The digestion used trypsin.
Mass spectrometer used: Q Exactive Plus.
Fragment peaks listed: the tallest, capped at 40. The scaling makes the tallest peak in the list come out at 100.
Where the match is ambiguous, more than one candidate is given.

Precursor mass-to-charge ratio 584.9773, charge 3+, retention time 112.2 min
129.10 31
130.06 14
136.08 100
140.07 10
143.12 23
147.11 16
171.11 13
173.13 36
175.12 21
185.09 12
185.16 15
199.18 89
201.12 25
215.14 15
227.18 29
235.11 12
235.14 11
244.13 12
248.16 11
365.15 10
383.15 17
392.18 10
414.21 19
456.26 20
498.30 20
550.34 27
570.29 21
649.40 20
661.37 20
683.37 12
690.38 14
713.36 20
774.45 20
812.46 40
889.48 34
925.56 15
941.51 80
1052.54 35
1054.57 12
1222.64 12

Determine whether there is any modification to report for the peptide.
No modifications to list.

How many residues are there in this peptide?
Residue count: 15.

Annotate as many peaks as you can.
147.11 -> y1 +K; 248.16 -> y2 +T; 498.30 -> y4 +HI; 661.37 -> y5 +Y; 774.45 -> y6 +L; 889.48 -> y7 +D; 1052.54 -> y8 +Y; 1222.64 -> y10 +GL; 129.10 -> y1-H2O; 570.29 -> b6-H2O; 683.37 -> b7-H2O; 392.18 -> internal-LYD; 136.08 -> Imm-Y

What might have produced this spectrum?
* QTSTIGLYDLYHITK, probability 0.99

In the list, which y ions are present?
y1, y2, y4, y5, y6, y7, y8 and y10.

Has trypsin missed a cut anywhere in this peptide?
It has none.

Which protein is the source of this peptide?
Protein MOR1 (MOR1, Q94FN2), residues 1790 to 1804 (shared; other genes: 2).

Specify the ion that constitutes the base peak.
The peak at m/z 136.08 is Imm-Y: the immonium ion of tyrosine.